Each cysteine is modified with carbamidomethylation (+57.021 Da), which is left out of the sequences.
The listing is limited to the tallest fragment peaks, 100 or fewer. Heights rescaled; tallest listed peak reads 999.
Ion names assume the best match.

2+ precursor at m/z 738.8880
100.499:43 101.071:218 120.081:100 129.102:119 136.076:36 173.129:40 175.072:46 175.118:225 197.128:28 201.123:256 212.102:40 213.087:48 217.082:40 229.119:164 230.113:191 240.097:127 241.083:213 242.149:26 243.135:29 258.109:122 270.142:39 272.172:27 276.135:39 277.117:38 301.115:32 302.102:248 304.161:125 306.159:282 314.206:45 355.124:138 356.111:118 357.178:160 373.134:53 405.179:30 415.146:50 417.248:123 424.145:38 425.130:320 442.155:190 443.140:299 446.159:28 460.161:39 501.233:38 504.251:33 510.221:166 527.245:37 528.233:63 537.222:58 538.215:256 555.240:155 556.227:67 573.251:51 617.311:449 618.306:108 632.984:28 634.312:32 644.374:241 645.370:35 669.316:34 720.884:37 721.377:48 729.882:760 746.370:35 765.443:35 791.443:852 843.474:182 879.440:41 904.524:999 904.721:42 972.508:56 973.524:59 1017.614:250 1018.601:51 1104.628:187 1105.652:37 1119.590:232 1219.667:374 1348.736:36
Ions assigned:
  175.118 y1
  304.161 y2
  417.248 y3
  644.374 y5
  791.443 y6
  904.524 y7
  1017.614 y8
  1104.628 y9
  1219.667 y10
  1348.736 y11
  258.109 b2
  373.134 b3
  460.161 b4
  573.251 b5
  240.097 b2-H2O
  241.083 b2-NH3
  355.124 b3-H2O
  356.111 b3-NH3
  442.155 b4-H2O
  443.140 b4-NH3
  555.240 b5-H2O
  556.227 b5-NH3
  669.316 b6-NH3
  101.071 a1
  230.113 a2
  729.882 parent-H2O++
  173.129 int SI-CO
  201.123 int SI
  243.135 int LE
  314.206 int SII
  120.081 F immonium
Interpretation: QEDSIIFNLLER (confidence 0.99)
PTMs: none
Calculated monoisotopic mass: 1475.7620 Da
Error: -0.4 ppm
Backbone bonds with an ion: 10 of 11
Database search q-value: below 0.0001
Observed mass: 1475.761 Da
Residues whose order the peaks leave open: N8-L9

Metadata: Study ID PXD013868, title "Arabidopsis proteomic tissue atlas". Derived from Arabidopsis thaliana. Recorded for this sample: strain: Columbia-0; genotype: wild type. The proteins were cleaved with trypsin. Data were collected with HCD fragmentation on Q Exactive HF.